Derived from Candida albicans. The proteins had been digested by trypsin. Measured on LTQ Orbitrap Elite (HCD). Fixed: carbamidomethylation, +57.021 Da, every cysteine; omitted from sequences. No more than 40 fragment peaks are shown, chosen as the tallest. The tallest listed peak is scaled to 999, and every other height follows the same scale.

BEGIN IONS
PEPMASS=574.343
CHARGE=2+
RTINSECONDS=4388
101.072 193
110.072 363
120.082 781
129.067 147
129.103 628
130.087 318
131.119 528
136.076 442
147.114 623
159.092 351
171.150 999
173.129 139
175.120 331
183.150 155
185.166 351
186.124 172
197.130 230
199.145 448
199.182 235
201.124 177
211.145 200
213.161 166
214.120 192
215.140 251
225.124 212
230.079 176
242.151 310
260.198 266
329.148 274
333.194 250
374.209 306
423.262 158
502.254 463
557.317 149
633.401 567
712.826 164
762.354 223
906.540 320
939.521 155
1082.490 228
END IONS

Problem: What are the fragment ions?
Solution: immonium Q = 101.072, y1-H2O = 129.103, y1-NH3 = 130.087, immonium Y = 136.076, y1 = 147.114, b2-NH3 = 225.124, b2 = 242.151, y2 = 260.198, int PLY = 374.209, y3 = 423.262, y5 = 633.401, y8 = 906.540

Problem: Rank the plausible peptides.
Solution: IQSSVPLYIK
P(correct): 0.99